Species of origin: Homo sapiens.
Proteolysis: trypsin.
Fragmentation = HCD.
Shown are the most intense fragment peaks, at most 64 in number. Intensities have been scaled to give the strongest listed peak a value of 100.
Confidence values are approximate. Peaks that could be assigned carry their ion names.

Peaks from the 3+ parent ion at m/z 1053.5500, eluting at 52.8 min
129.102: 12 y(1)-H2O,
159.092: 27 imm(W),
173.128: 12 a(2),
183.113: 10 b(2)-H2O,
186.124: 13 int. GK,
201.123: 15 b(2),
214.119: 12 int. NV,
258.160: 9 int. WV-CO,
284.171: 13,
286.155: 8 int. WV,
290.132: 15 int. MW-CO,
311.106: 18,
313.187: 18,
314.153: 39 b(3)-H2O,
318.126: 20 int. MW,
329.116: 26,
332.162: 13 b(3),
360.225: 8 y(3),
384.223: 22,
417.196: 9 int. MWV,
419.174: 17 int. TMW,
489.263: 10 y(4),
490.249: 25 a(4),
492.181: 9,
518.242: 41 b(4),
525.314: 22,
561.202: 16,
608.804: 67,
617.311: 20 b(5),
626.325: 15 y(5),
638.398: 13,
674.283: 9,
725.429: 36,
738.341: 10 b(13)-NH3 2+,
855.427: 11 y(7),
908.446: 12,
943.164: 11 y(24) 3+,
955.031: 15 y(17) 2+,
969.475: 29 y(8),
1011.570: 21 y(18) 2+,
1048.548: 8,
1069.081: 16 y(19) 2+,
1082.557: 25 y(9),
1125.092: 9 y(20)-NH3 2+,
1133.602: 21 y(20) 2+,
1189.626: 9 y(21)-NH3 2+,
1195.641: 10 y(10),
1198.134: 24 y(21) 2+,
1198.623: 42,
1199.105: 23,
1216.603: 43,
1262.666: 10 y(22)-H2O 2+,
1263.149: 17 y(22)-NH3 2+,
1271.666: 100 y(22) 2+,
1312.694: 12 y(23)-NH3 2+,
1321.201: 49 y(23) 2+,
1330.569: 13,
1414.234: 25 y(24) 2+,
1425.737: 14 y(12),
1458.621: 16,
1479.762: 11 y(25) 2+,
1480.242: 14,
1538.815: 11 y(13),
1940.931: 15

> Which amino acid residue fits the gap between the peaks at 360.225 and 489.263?
The two peaks differ by 129.038; this matches glutamate (E), residue mass 129.043.

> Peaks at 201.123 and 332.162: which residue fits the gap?
The peaks are 131.039 apart, matching methionine (M) with residue mass 131.040.

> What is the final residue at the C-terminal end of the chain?
It is lysine (K).

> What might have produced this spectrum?
VTMWVFEEDIGGKKLTEIINTQHENVK, probable, 90%